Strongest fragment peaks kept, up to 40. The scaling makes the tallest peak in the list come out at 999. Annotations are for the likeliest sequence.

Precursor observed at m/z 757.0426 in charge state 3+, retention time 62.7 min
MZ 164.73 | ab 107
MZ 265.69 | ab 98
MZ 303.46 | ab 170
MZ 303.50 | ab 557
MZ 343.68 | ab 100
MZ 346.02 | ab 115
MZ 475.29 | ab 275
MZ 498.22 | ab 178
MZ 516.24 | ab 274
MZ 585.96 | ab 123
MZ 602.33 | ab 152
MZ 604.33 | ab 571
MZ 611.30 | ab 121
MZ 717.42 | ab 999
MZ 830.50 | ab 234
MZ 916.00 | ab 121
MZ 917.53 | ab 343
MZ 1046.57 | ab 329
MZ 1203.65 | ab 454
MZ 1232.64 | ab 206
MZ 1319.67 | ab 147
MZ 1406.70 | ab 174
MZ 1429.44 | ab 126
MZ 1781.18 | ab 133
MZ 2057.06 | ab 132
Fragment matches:
m/z 475.29: y4
m/z 604.33: y5 +E
m/z 717.42: y6 +L
m/z 830.50: y7 +L
m/z 917.53: y8 +S
m/z 1046.57: y9 +E
m/z 1232.64: y11 +GE
m/z 1319.67: y12 +S
m/z 1406.70: y13 +S
m/z 516.24: b5
m/z 498.22: b5-H2O
m/z 611.30: b6-H2O
Likeliest peptide: SADELLSFSSGEESLLESQIK
Match probability: 99%
Formula: C97H157N23O39
Calculated monoisotopic mass: 2268.1009 Da
Share of listed intensity explained: 62%
Bond coverage: 10 of 20
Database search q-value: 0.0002
Protein: T-complex protein 1 subunit theta (CCT8, Q7K3J0)
Taxon: Drosophila melanogaster
Stretches of unproven order: S1-L5, L6-F8, G11-E12, S18-K21

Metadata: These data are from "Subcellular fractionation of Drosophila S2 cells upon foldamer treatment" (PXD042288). Material from Drosophila melanogaster was analysed. The study examines how synthetic foldamers that mimic double-stranded DNA affect the chromatin-bound proteome, with a focus on interference with the origin recognition complex. Drosophila cells were grown with 10 µM foldamer or without foldamer for 48 h, then separated into subcellular fractions for proteomic comparison. Digest: trypsin. Mass spectrometer Q Exactive HF, fragmentation HCD.